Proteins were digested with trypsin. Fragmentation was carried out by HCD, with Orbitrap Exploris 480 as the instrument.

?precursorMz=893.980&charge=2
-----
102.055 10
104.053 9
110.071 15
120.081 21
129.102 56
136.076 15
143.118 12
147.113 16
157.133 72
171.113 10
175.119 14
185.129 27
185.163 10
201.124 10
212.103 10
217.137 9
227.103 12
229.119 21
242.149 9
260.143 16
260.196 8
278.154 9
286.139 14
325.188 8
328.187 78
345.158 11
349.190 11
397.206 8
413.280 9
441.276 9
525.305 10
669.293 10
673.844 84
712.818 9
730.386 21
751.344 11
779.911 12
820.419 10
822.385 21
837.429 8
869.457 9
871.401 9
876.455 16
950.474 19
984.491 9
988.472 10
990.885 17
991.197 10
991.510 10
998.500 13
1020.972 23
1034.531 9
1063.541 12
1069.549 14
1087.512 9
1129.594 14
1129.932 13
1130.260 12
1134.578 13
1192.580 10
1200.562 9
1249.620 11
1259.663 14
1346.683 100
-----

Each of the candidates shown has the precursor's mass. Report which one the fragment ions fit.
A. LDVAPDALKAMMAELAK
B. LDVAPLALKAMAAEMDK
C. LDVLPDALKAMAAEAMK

Answer: C
b and y ions that find a matching peak: 6 for A, 6 for B and 13 for C.

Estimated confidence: 0.99
Ion assignments:
1346.683	y13
673.844	y13++
328.187	b3
157.133	AL-CO internal
129.102	y1-H2O
185.129	AL internal
730.386	y14++
822.385	y8
229.119	b2
950.474	y9
147.113	y1
260.143	y2-H2O
349.190	y3
1249.620	y12
751.344	y7
345.158	AMAA internal
525.305	PDALK internal
201.124	a2
102.055	imm E
278.154	y2
104.053	imm M
837.429	y16++
397.206	LPDA internal